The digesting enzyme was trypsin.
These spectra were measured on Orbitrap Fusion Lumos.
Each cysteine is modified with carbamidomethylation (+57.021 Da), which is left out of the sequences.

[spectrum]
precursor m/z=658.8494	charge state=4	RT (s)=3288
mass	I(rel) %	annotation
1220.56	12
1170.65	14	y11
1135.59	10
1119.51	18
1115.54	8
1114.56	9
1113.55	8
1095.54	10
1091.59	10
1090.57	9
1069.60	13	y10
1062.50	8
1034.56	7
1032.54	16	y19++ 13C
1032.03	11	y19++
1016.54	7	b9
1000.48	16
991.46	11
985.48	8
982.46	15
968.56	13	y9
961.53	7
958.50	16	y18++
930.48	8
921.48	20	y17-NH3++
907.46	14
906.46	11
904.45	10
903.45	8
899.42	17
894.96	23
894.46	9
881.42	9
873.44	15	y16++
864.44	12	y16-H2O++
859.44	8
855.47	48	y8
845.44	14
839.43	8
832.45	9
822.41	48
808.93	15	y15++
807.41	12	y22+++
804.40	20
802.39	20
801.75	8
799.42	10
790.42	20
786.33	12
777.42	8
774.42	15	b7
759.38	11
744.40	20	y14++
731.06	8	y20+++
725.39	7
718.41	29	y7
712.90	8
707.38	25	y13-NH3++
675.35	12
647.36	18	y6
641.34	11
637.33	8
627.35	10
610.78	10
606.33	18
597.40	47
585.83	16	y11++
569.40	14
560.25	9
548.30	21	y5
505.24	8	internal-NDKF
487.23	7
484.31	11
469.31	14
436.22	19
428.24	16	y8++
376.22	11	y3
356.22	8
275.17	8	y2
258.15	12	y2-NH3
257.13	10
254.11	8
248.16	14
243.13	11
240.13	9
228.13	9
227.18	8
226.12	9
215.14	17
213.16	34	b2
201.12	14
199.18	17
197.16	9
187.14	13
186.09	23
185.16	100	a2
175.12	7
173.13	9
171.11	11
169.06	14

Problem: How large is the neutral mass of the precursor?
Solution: Mass (neutral) 2631.368 Da, computed as (m/z − 1.00728) × 4.

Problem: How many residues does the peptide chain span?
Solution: Number of residues: 24.

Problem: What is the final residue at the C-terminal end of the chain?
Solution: K = lysine.

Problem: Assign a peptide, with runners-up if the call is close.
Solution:
  VLNDKFGIEEGLM(ox)TTIHAVTATQK, probability 99%

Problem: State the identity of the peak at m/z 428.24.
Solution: m/z 428.24 corresponds to y8++, i.e. the last 8 residues (HAVTATQK), charge 2+.

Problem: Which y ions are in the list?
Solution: y2, y3, y5, y6, y7, y8, y9, y10, y11, y14, y15, y16, y18, y19, y20 and y22.

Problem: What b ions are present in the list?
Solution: b2, b7 and b9.